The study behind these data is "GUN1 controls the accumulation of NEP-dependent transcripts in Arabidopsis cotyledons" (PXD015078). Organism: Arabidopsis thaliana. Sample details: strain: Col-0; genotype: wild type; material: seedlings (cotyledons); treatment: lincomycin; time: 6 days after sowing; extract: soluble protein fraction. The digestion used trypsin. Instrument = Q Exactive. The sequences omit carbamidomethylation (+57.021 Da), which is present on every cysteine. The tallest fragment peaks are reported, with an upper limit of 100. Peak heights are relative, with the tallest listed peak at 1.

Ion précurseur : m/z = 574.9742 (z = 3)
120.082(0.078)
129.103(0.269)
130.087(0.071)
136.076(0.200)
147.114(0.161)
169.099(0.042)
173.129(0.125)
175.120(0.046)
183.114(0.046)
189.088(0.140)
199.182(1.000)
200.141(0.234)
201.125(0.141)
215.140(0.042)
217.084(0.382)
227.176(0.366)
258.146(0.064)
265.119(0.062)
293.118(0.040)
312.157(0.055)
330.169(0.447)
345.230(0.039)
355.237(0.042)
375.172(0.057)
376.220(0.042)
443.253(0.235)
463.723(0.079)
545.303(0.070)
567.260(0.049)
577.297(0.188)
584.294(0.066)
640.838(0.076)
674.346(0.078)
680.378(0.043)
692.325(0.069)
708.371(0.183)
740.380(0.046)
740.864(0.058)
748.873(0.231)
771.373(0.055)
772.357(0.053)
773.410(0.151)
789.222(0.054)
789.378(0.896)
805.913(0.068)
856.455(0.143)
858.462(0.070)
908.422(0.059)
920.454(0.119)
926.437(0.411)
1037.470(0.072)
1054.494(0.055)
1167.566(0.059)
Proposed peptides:
1. ILSEILQHPDSNTQK - 0.99
PTMs: none | Calculated mass: 1721.8948 Da | Error: +3.5 ppm | Matched intensity: 76% | Measured neutral mass: 1721.901 Da | Order not fixed by the main ion series: S3-E4, S11-N12, T13-Q14
What each peak is: 129.10 (y1-H2O) | 130.09 (y1-NH3) | 147.11 (y1) | 173.13 (int LS-CO) | 183.11 (int LS-H2O) | 189.09 (int SE-CO) | 199.18 (a2) | 201.13 (int LS) | 217.08 (int SE) | 227.18 (b2) | 258.15 (y2-NH3) | 312.16 (int LSE-H2O) | 330.17 (int LSE) | 355.24 (int ILQ) | 376.22 (y3) | 443.25 (b4) | 463.72 (y8++) | 577.30 (y5) | 584.29 (y10++) | 640.84 (y11++) | 674.35 (b12++) | 692.33 (y6) | 748.87 (y13++) | 771.37 (y7-H2O) | 772.36 (y7-NH3) | 789.38 (y7) | 908.42 (y8-H2O) | 926.44 (y8) | 1037.47 (y9-NH3) | 1054.49 (y9) | 1167.57 (y10)